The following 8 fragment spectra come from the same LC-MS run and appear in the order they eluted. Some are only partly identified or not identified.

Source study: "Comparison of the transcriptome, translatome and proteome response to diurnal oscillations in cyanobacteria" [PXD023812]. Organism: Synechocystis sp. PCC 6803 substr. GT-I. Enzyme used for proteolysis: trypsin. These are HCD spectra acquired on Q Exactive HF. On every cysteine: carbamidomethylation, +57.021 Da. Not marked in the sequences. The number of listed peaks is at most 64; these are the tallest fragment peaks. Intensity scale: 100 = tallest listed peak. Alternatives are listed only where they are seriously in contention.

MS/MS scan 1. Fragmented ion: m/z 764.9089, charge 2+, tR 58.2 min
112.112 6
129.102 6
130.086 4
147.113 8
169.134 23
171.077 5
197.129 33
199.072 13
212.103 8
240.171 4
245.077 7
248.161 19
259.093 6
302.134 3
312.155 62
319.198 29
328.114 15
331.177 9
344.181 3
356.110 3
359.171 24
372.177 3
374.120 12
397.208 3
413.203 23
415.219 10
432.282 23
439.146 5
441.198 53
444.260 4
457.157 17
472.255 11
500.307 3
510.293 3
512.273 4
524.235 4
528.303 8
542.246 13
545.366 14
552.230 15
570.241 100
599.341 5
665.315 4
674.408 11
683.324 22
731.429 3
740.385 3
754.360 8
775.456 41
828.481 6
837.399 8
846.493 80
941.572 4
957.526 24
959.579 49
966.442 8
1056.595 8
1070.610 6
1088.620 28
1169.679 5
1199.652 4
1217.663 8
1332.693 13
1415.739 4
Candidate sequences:
- [Delta:H(2)C(2)]-LGDEELATEILATK (confidence 80%)
- anything else (confidence 20%)
Matched peaks:
112.112 6 a1
129.102 6 y1-H2O
130.086 4 y1-NH3
147.113 8 y1
169.134 23 a2
171.077 5 none
197.129 33 b2
199.072 13 none
212.103 8 none
240.171 4 none
245.077 7 int(DE)
248.161 19 y2
259.093 6 int(EE)
302.134 3 int(ATE)
312.155 62 b3
319.198 29 y3
328.114 15 none
331.177 9 none
344.181 3 int(TEI)
356.110 3 int(DEE-H2O)
359.171 24 none
372.177 3 int(EEL)
374.120 12 int(DEE)
397.208 3 none
413.203 23 a4
415.219 10 int(ELAT)
432.282 23 y4
439.146 5 none
441.198 53 b4
444.260 4 none
457.157 17 none
472.255 11 none
500.307 3 none
510.293 3 none
512.273 4 none
524.235 4 none
528.303 8 none
542.246 13 a5
545.366 14 y5
552.230 15 b5-H2O
570.241 100 b5
599.341 5 none
665.315 4 b6-H2O
674.408 11 y6
683.324 22 b6
731.429 3 none
740.385 3 none
754.360 8 b7
775.456 41 y7
828.481 6 y8-H2O
837.399 8 b8-H2O
846.493 80 y8
941.572 4 y9-H2O
957.526 24 none
959.579 49 y9
966.442 8 b9-H2O
1056.595 8 none
1070.610 6 y10-H2O
1088.620 28 y10
1169.679 5 none
1199.652 4 y11-H2O
1217.663 8 y11
1332.693 13 y12
1415.739 4 none

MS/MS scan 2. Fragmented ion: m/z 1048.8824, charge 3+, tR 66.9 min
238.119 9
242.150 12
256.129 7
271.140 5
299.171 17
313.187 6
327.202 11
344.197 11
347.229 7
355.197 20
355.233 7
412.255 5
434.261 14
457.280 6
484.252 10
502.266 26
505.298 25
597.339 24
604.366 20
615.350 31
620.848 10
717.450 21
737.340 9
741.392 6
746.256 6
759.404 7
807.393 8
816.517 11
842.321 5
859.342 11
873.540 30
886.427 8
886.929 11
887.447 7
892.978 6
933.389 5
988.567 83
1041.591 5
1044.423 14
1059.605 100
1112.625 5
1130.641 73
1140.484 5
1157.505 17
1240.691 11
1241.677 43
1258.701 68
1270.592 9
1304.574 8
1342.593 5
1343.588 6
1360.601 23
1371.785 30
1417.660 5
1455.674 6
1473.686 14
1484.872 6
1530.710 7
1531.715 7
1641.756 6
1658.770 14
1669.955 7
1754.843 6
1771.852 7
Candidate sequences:
- GTPVFIGSGADEDNIGQLIQAAN[Deamidated]GVIVASSLK via the M+2 peak (confidence 90%)
Mods: deamidation on N23
Backbone bonds with an ion: 21 of 31
Matched peaks:
238.119 9 b3-H2O
242.150 12 int(QL)
256.129 7 b3
271.140 5 int(QAA)
299.171 17 int(IGQ)
313.187 6 int(IQA)
327.202 11 a4
344.197 11 int(PVF)
347.229 7 y3
355.197 20 b4
355.233 7 int(QLI)
412.255 5 int(IGQL)
434.261 14 y4
457.280 6 int(PVFI)
484.252 10 b5-H2O
502.266 26 b5
505.298 25 y5
597.339 24 b6-H2O
604.366 20 y6
615.350 31 b6
620.848 10 y13-H2O^2+
717.450 21 y7
737.340 9 none
741.392 6 b8-H2O
746.256 6 none
759.404 7 b8
807.393 8 none
816.517 11 y8
842.321 5 none
859.342 11 none
873.540 30 y9
886.427 8 none
886.929 11 none
887.447 7 none
892.978 6 none
933.389 5 none
988.567 83 y10
1041.591 5 y11-H2O
1044.423 14 none
1059.605 100 y11
1112.625 5 y12-H2O
1130.641 73 y12
1140.484 5 none
1157.505 17 none
1240.691 11 y13-H2O
1241.677 43 y13-NH3
1258.701 68 y13
1270.592 9 none
1304.574 8 none
1342.593 5 b14-H2O
1343.588 6 b14-H2O isotope
1360.601 23 b14
1371.785 30 y14
1417.660 5 none
1455.674 6 b15-H2O
1473.686 14 b15
1484.872 6 y15
1530.710 7 b16
1531.715 7 b16 isotope
1641.756 6 none
1658.770 14 b17
1669.955 7 y17
1754.843 6 none
1771.852 7 b18

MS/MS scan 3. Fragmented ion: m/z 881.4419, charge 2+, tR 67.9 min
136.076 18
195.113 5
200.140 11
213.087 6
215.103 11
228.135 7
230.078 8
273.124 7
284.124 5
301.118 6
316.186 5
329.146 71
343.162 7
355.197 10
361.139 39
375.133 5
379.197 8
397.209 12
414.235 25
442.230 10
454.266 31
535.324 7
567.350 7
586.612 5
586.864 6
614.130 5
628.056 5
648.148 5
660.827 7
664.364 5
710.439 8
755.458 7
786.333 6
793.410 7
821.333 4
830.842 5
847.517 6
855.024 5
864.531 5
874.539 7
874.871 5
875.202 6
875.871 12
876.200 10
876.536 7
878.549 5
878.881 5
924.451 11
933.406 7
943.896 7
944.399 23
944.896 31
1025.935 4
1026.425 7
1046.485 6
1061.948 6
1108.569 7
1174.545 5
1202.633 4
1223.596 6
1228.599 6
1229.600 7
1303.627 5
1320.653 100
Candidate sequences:
- VN[Deamidated]NIPDALMEEFLQK (confidence 95%)
Mods: deamidation on N2
Error: +2.1 ppm
Backbone bonds with an ion: 9 of 14
Matched peaks:
136.076 18 none
195.113 5 none
200.140 11 none
213.087 6 none
215.103 11 b2
228.135 7 none
230.078 8 none
273.124 7 none
284.124 5 int(PDA)
301.118 6 none
316.186 5 none
329.146 71 b3
343.162 7 int(N[Deamidated]NI)
355.197 10 none
361.139 39 none
375.133 5 none
379.197 8 none
397.209 12 int(IPDA)
414.235 25 a4
442.230 10 b4
454.266 31 none
535.324 7 y4
567.350 7 none
586.612 5 none
586.864 6 none
614.130 5 none
628.056 5 none
648.148 5 none
660.827 7 y11^2+
664.364 5 y5
710.439 8 none
755.458 7 none
786.333 6 none
793.410 7 y6
821.333 4 none
830.842 5 none
847.517 6 none
855.024 5 none
864.531 5 none
874.539 7 none
874.871 5 none
875.202 6 none
875.871 12 none
876.200 10 none
876.536 7 none
878.549 5 none
878.881 5 none
924.451 11 y7
933.406 7 none
943.896 7 none
944.399 23 none
944.896 31 none
1025.935 4 none
1026.425 7 none
1046.485 6 none
1061.948 6 none
1108.569 7 y9
1174.545 5 none
1202.633 4 none
1223.596 6 y10
1228.599 6 none
1229.600 7 none
1303.627 5 y11-NH3
1320.653 100 y11

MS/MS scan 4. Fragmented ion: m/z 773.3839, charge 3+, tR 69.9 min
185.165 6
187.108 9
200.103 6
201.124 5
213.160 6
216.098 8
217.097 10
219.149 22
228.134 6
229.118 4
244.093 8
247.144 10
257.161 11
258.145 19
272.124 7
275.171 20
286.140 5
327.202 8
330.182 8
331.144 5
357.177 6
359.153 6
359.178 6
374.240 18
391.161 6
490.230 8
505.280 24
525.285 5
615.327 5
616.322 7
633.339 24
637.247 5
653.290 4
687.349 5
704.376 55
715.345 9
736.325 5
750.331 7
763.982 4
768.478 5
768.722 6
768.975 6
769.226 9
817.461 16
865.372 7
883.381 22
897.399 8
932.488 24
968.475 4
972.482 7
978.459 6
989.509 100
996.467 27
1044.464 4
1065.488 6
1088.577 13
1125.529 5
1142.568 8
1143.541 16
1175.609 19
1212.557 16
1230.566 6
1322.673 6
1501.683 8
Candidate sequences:
- VFN[Deamidated]QYTELFSVGDLAQMVQK (confidence 80%)
- VFNQ[Deamidated]YTELFSVGDLAQMVQK (confidence 15%)
Same sequence; the site is what is uncertain.
Matched peaks (best match):
185.165 6 none
187.108 9 int(SV)
200.103 6 int(AQ)
201.124 5 int(DL-CO)
213.160 6 none
216.098 8 int(N[Deamidated]Q-CO)
217.097 10 none
219.149 22 a2
228.134 6 int(VQ)
229.118 4 int(DL)
244.093 8 int(N[Deamidated]Q)
247.144 10 b2
257.161 11 y2-H2O
258.145 19 y2-NH3
272.124 7 int(VGD)
275.171 20 y2
286.140 5 int(GDL)
327.202 8 none
330.182 8 none
331.144 5 int(AQM)
357.177 6 int(GDLA)
359.153 6 int(SVGD)
359.178 6 none
374.240 18 y3
391.161 6 int(FN[Deamidated]Q)
490.230 8 b4
505.280 24 y4
525.285 5 none
615.327 5 none
616.322 7 none
633.339 24 y5
637.247 5 none
653.290 4 b5
687.349 5 y6-NH3
704.376 55 y6
715.345 9 none
736.325 5 b6-H2O
750.331 7 none
763.982 4 none
768.478 5 none
768.722 6 none
768.975 6 none
769.226 9 none
817.461 16 y7
865.372 7 b7-H2O
883.381 22 b7
897.399 8 none
932.488 24 y8
968.475 4 a8
972.482 7 y9-NH3
978.459 6 b8-H2O
989.509 100 y9
996.467 27 b8
1044.464 4 none
1065.488 6 none
1088.577 13 y10
1125.529 5 b9-H2O
1142.568 8 none
1143.541 16 b9
1175.609 19 y11
1212.557 16 b10-H2O
1230.566 6 b10
1322.673 6 y12
1501.683 8 b13

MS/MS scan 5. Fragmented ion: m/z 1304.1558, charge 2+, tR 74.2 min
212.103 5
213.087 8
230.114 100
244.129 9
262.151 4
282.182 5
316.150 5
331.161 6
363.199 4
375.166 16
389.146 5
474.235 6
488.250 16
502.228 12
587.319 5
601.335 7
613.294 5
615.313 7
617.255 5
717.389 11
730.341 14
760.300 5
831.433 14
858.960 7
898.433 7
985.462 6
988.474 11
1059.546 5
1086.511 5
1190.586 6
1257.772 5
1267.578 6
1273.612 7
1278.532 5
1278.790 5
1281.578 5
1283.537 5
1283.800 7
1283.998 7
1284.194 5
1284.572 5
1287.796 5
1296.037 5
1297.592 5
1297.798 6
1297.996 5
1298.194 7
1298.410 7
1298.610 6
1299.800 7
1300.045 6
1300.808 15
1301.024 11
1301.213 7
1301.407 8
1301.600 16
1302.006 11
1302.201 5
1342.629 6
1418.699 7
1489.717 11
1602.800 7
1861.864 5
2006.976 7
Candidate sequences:
- [Delta:H(2)C(2)]-QGYLITSSELADLMDINPSAVTSR (confidence 90%)
Mods: an acetaldehyde adduct on the N-terminus
Error: +2.8 ppm
Backbone bonds with an ion: 11 of 23
Matched peaks:
212.103 5 b2
213.087 8 none
230.114 100 none
244.129 9 none
262.151 4 y2
282.182 5 none
316.150 5 none
331.161 6 none
363.199 4 y3
375.166 16 b3
389.146 5 none
474.235 6 none
488.250 16 b4
502.228 12 none
587.319 5 none
601.335 7 b5
613.294 5 none
615.313 7 none
617.255 5 none
717.389 11 y7
730.341 14 none
760.300 5 none
831.433 14 y8
858.960 7 none
898.433 7 none
985.462 6 none
988.474 11 none
1059.546 5 y10
1086.511 5 none
1190.586 6 y11
1257.772 5 none
1267.578 6 none
1273.612 7 none
1278.532 5 none
1278.790 5 none
1281.578 5 none
1283.537 5 none
1283.800 7 none
1283.998 7 none
1284.194 5 none
1284.572 5 none
1287.796 5 none
1296.037 5 none
1297.592 5 none
1297.798 6 none
1297.996 5 none
1298.194 7 none
1298.410 7 none
1298.610 6 none
1299.800 7 none
1300.045 6 none
1300.808 15 none
1301.024 11 none
1301.213 7 none
1301.407 8 none
1301.600 16 none
1302.006 11 none
1302.201 5 none
1342.629 6 none
1418.699 7 y13
1489.717 11 none
1602.800 7 none
1861.864 5 none
2006.976 7 y19

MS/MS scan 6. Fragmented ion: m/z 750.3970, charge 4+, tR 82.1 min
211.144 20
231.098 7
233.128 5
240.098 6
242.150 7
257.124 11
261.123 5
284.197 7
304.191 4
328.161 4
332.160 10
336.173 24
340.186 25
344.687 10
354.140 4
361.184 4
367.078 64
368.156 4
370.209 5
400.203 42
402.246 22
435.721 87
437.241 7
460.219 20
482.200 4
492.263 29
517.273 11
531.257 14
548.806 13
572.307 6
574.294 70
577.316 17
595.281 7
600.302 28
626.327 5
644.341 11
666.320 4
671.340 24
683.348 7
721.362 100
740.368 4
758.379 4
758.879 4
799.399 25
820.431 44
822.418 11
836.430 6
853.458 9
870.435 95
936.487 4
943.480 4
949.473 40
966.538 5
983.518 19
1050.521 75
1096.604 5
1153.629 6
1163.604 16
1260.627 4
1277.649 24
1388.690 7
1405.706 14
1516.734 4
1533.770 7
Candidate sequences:
- [Delta:H(2)C(2)]-IAEPYAQALIGLAQQQNLTEVFGDNLR (confidence 75%)
- anything else (confidence 25%)
Matched peaks:
211.144 20 b2
231.098 7 int(TE)
233.128 5 int(PY-CO)
240.098 6 none
242.150 7 int(GLA)
257.124 11 int(QQ)
261.123 5 int(PY)
284.197 7 int(LIG)
304.191 4 none
328.161 4 int(AQQ)
332.160 10 int(PYA)
336.173 24 none
340.186 25 b3
344.687 10 none
354.140 4 none
361.184 4 y6^2+
367.078 64 none
368.156 4 none
370.209 5 int(GLAQ)
400.203 42 none
402.246 22 y3
435.721 87 none
437.241 7 b4
460.219 20 int(PYAQ)
482.200 4 none
492.263 29 none
517.273 11 y4
531.257 14 int(PYAQA)
548.806 13 none
572.307 6 a5
574.294 70 y5
577.316 17 none
595.281 7 none
600.302 28 b5
626.327 5 none
644.341 11 int(PYAQAL)
666.320 4 none
671.340 24 b6
683.348 7 none
721.362 100 y6
740.368 4 none
758.379 4 y13-H2O^2+
758.879 4 y13-NH3^2+
799.399 25 b7
820.431 44 y7
822.418 11 y14-H2O^2+
836.430 6 none
853.458 9 none
870.435 95 b8
936.487 4 none
943.480 4 y17-NH3^2+
949.473 40 y8
966.538 5 none
983.518 19 b9
1050.521 75 y9
1096.604 5 b10
1153.629 6 b11
1163.604 16 y10
1260.627 4 y11-NH3
1277.649 24 y11
1388.690 7 y12-NH3
1405.706 14 y12
1516.734 4 y13-NH3
1533.770 7 y13

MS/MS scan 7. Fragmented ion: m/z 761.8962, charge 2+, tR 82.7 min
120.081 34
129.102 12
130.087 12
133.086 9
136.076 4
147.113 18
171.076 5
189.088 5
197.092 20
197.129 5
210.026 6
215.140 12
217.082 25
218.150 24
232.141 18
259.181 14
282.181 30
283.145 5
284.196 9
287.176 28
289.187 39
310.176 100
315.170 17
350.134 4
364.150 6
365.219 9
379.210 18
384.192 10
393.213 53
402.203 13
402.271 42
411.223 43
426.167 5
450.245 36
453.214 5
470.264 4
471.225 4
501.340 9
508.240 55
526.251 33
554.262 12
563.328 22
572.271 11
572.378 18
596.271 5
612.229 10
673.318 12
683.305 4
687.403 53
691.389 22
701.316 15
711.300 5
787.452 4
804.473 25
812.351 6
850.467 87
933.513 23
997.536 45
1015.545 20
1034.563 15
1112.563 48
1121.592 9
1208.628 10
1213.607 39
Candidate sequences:
- VN[Ammonia-loss]LTDFYDAVLAAK (confidence 75%)
- anything else (confidence 25%)
Matched peaks:
120.081 34 F immonium
129.102 12 y1-H2O
130.087 12 y1-NH3
133.086 9 none
136.076 4 Y immonium
147.113 18 y1
171.076 5 none
189.088 5 int(TD-CO)
197.092 20 b2
197.129 5 int(LT-H2O)
210.026 6 none
215.140 12 int(LT)
217.082 25 int(TD)
218.150 24 y2
232.141 18 none
259.181 14 none
282.181 30 a3
283.145 5 none
284.196 9 int(AVL)
287.176 28 none
289.187 39 y3
310.176 100 b3
315.170 17 none
350.134 4 int(YDA)
364.150 6 int(TDF)
365.219 9 none
379.210 18 none
384.192 10 none
393.213 53 b4-H2O
402.203 13 none
402.271 42 y4
411.223 43 b4
426.167 5 int(DFY)
450.245 36 none
453.214 5 none
470.264 4 none
471.225 4 none
501.340 9 y5
508.240 55 b5-H2O
526.251 33 b5
554.262 12 none
563.328 22 none
572.271 11 none
572.378 18 y6
596.271 5 none
612.229 10 none
673.318 12 b6
683.305 4 none
687.403 53 y7
691.389 22 none
701.316 15 none
711.300 5 none
787.452 4 none
804.473 25 none
812.351 6 none
850.467 87 y8
933.513 23 none
997.536 45 y9
1015.545 20 none
1034.563 15 none
1112.563 48 y10
1121.592 9 none
1208.628 10 none
1213.607 39 y11

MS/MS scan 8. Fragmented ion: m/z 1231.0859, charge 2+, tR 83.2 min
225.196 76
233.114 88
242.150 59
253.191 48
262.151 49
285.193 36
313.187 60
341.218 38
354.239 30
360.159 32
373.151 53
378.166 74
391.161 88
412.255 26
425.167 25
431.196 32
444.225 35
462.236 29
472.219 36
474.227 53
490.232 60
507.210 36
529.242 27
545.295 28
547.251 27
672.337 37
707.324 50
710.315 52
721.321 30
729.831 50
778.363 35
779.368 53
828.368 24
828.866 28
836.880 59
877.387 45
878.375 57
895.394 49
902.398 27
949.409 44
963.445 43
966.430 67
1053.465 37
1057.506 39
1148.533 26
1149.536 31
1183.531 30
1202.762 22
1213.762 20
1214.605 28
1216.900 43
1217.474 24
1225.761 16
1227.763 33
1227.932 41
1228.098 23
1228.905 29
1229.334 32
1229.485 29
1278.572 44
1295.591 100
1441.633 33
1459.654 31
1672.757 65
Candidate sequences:
- EFNVGYNAASLEYVDMLAAGIVD (confidence 99%)
Mods: none
Error: +2.2 ppm
Backbone bonds with an ion: 11 of 22
Matched peaks:
225.196 76 none
233.114 88 y2
242.150 59 int(AGI)
253.191 48 none
262.151 49 none
285.193 36 none
313.187 60 int(LAAG)
341.218 38 int(AGIV)
354.239 30 none
360.159 32 int(DML)
373.151 53 b3-H2O
378.166 74 int(YVD)
391.161 88 b3
412.255 26 none
425.167 25 none
431.196 32 int(DMLA)
444.225 35 none
462.236 29 a4
472.219 36 b4-H2O
474.227 53 none
490.232 60 b4
507.210 36 int(EYVD)
529.242 27 b5-H2O
545.295 28 y6
547.251 27 b5
672.337 37 none
707.324 50 none
710.315 52 b6
721.321 30 none
729.831 50 none
778.363 35 none
779.368 53 none
828.368 24 none
828.866 28 none
836.880 59 none
877.387 45 b8-H2O
878.375 57 b8-NH3
895.394 49 b8
902.398 27 none
949.409 44 b9-NH3
963.445 43 none
966.430 67 b9
1053.465 37 b10
1057.506 39 none
1148.533 26 b11-H2O
1149.536 31 b11-H2O isotope
1183.531 30 none
1202.762 22 none
1213.762 20 none
1214.605 28 none
1216.900 43 none
1217.474 24 none
1225.761 16 none
1227.763 33 none
1227.932 41 none
1228.098 23 none
1228.905 29 none
1229.334 32 none
1229.485 29 none
1278.572 44 b12-NH3
1295.591 100 b12
1441.633 33 b13-NH3
1459.654 31 none
1672.757 65 b15